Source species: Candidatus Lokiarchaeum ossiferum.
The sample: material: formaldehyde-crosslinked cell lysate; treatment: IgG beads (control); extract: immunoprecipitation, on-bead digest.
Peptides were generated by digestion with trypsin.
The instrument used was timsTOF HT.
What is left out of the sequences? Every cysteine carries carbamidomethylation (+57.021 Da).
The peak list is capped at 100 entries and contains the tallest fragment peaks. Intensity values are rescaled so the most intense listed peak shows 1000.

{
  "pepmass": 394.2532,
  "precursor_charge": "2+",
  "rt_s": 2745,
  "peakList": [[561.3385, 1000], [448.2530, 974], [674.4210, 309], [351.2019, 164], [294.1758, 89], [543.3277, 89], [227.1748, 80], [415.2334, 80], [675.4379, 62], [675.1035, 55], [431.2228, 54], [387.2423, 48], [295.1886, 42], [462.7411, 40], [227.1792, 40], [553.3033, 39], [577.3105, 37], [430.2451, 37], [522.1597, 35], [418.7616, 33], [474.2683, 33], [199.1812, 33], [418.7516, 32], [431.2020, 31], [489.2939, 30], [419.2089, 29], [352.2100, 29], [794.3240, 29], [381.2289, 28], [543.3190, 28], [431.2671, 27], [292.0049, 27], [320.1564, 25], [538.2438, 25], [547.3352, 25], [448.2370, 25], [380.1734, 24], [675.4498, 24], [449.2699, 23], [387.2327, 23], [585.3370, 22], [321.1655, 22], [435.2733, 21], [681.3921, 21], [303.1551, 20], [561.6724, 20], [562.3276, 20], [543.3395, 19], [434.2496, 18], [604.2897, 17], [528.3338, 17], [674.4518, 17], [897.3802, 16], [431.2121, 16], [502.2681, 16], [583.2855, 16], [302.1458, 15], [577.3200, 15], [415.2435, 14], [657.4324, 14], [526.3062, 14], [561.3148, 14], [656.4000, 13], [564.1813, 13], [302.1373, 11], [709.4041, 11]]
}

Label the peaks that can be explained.
561.3385 is y5, 448.2530 is y4, 674.4210 is y6, 351.2019 is y3, 227.1748 is b2, 415.2334 is LPGF internal, 431.2228 is y4-NH3, 430.2451 is y4-H2O, 199.1812 is a2

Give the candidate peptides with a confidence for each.
IILPGFK (prob. 99%)

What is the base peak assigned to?
The peak at m/z 561.3385 comes from y5, that is, the last 5 residues (LPGFK), charge 1+.